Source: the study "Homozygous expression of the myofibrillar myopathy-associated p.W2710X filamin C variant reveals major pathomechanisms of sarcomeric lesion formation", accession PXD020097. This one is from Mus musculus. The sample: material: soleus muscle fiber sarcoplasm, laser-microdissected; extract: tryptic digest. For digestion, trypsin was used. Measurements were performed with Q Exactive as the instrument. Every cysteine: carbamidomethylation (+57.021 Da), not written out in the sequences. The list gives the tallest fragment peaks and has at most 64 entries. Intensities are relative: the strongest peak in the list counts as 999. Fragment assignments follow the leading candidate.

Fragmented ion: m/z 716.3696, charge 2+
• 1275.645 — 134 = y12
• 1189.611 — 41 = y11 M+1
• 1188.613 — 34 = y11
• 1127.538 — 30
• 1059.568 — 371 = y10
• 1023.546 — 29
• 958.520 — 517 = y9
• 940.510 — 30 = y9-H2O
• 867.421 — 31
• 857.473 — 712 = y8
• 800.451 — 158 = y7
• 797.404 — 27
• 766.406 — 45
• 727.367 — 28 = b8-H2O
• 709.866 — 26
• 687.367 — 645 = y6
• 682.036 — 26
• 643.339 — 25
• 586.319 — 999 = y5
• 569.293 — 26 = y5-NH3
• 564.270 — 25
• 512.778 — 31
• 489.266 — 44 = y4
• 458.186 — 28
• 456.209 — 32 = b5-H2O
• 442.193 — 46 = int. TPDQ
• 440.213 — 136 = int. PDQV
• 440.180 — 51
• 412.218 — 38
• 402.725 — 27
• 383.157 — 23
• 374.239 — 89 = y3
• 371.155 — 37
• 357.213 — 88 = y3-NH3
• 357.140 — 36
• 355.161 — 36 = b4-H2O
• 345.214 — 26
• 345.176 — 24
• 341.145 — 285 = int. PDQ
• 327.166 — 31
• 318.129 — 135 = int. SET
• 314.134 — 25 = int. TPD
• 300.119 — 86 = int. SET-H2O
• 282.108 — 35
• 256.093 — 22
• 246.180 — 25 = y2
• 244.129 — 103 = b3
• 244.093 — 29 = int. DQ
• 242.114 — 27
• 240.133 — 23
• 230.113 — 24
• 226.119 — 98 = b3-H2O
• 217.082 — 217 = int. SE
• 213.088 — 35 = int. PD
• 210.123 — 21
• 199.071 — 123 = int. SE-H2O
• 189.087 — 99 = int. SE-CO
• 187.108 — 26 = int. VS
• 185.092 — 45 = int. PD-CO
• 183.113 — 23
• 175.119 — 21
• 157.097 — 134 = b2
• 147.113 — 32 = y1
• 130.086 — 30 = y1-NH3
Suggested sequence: GVSETTGLTPDQVK - confident
Modified residues: none | Calculated monoisotopic mass: 1430.7253 Da | Precursor error: -0.4 ppm | Explained intensity: 87% | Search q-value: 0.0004 | Measured neutral mass: 1430.725 Da